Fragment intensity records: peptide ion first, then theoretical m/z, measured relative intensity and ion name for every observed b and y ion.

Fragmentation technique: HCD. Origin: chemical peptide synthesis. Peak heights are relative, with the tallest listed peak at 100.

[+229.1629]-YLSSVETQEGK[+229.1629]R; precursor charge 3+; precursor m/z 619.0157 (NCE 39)
175.119/72 [y1]
295.203/76 [y3++]
359.724/9 [y4++]
393.234/76 [b1]
423.753/7 [y5++]
474.277/100 [y6++]
506.318/37 [b2]
538.799/11 [y7++]
588.333/10 [y8++]
589.398/19 [y3]
593.350/34 [b3]
631.849/17 [y9++]
675.365/58 [y10++]
680.382/87 [b4]
718.441/13 [y4]
731.907/74 [y11++]
779.450/48 [b5]
840.964/41 [b11++]
846.500/6 [y5]
908.493/55 [b6]
947.547/14 [y6]
1009.540/8 [b7]
1076.590/14 [y7]
1137.599/5 [b8]
1175.658/6 [y8]
1262.690/8 [y9]
1266.641/7 [b9]
1349.722/13 [y10]

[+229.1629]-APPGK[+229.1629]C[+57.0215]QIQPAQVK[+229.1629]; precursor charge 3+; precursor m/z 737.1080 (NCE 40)
301.207/90 [b1]
376.276/68 [y1]
386.250/3 [y5++]
398.260/11 [b2]
455.300/7 [b5++]
475.344/33 [y2]
535.315/12 [b6++]
552.334/3 [b4]
599.344/36 [b7++]
603.403/24 [y3]
655.886/16 [b8++]
674.440/21 [y4]
719.916/25 [b9++]
771.493/100 [y5]
803.961/3 [b11++]
858.006/4 [y11++]
867.990/7 [b12++]
899.551/13 [y6]
906.532/18 [y12++]
955.058/35 [y13++]
1012.635/8 [y7]
1197.681/5 [b7]
1300.724/5 [y9]
1310.766/2 [b8]
1438.824/3 [b9]
1657.982/1 [y10]

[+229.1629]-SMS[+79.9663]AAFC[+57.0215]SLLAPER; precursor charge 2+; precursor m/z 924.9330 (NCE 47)
175.119/100 [y1]
304.162/4 [y2]
317.202/81 [b1]
393.229/3 [y7++]
401.214/45 [y3]
448.243/24 [b2]
472.251/28 [y4]
585.336/14 [y5]
698.420/8 [y6]
701.315/3 [y12++]
757.315/9 [b5]
785.452/9 [y7]
904.384/4 [b6]
945.482/6 [y8]
1092.551/7 [y9]
1163.588/5 [y10]

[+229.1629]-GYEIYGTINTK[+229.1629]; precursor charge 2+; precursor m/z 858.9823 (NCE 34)
287.192/18 [b1]
376.276/55 [y1]
450.255/29 [b2]
477.323/28 [y2]
579.298/100 [b3]
591.366/45 [y3]
692.382/63 [b4]
704.450/24 [y4]
805.498/17 [y5]
855.445/47 [b5]
862.520/60 [y6]
912.466/15 [b6]
1013.514/35 [b7]
1025.583/54 [y7]
1126.598/17 [b8]
1138.667/25 [y8]
1240.641/11 [b9]
1267.710/19 [y9]

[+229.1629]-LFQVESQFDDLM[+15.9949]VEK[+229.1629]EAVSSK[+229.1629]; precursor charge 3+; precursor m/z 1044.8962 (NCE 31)
343.254/67 [b1]
376.276/33 [y1]
490.323/33 [b2]
550.340/33 [y3]
603.877/33 [y7++]
618.381/33 [b3]
717.450/33 [b4]
846.492/33 [b5]
847.992/33 [y11++]
905.505/33 [y12++]
1036.553/100 [y14++]
1208.620/33 [y17++]

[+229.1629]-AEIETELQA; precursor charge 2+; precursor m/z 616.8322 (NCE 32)
218.114/15 [y2]
301.207/3 [b1]
331.198/3 [y3]
430.250/6 [b2]
543.334/13 [b3]
672.377/27 [b4]
773.424/19 [b5]
902.467/100 [b6]
1015.551/27 [b7]

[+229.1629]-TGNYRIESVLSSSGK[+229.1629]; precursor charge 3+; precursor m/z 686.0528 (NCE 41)
260.668/3 [y3++]
331.218/29 [b1]
376.276/71 [y1]
388.239/18 [b2]
411.227/51 [b5++]
433.297/66 [y2]
453.777/9 [y7++]
467.769/6 [b6++]
502.282/68 [b3]
520.329/65 [y3]
532.290/40 [b7++]
561.814/25 [y9++]
575.806/31 [b8++]
607.361/60 [y4]
625.341/22 [b9++]
665.346/29 [b4]
681.883/15 [b10++]
694.393/100 [y5]
696.406/3 [y11++]
725.399/12 [b11++]
768.915/4 [b12++]
777.938/3 [y12++]
807.477/46 [y6]
812.431/4 [b13++]
821.447/4 [b5]
840.941/3 [b14++]
863.470/9 [y14++]
993.578/13 [y8]
1063.573/4 [b7]
1122.620/10 [y9]
1150.605/4 [b8]
1235.704/6 [y10]
1249.674/3 [b9]

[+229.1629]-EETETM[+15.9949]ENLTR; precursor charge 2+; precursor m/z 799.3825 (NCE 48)
175.119/100 [y1]
276.167/18 [y2]
359.213/71 [b1]
389.251/11 [y3]
488.255/56 [b2]
503.294/30 [y4]
589.303/39 [b3]
632.336/28 [y5]
718.346/33 [b4]
819.393/18 [b5]

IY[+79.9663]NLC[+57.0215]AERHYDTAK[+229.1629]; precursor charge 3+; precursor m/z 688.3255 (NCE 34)
357.121/44 [b2]
376.276/28 [y1]
447.313/16 [y2]
471.164/59 [b3]
482.258/8 [y6++]
548.361/50 [y3]
560.309/30 [y7++]
584.248/9 [b4]
619.263/14 [b9++]
624.830/24 [y8++]
660.349/55 [y9++]
663.387/37 [y4]
740.364/100 [y10++]
758.308/17 [b11++]
796.906/33 [y11++]
826.451/18 [y5]
853.928/52 [y12++]
963.510/5 [y6]
975.443/23 [y13++]
1100.459/8 [b8]
1237.518/4 [b9]

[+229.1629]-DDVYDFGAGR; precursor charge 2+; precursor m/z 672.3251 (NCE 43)
175.119/28 [y1]
232.140/5 [y2]
303.178/4 [y3]
345.197/20 [b1]
360.199/9 [y4]
460.224/71 [b2]
507.267/100 [y5]
559.292/33 [b3]
622.294/6 [y6]
722.356/12 [b4]
785.358/6 [y7]
837.383/50 [b5]
884.426/16 [y8]
984.451/3 [b6]
999.453/9 [y9]
1041.473/6 [b7]

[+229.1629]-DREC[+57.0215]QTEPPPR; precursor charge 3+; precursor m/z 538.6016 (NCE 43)
175.119/38 [y1]
233.642/5 [y4++]
251.153/8 [b2++]
272.172/17 [y2]
315.674/4 [b3++]
345.197/9 [b1]
369.224/27 [y3]
395.689/8 [b4++]
459.719/15 [b5++]
466.277/100 [y4]
492.732/1 [y8++]
501.298/1 [b2]
510.243/27 [b6++]
574.764/60 [b7++]
595.320/3 [y5]
623.290/12 [b8++]
630.341/5 [b3]
635.304/4 [y10++]
696.367/6 [y6]
790.372/6 [b4]
824.426/2 [y7]
918.430/2 [b5]
984.457/5 [y8]
1113.499/2 [y9]
1148.520/2 [b7]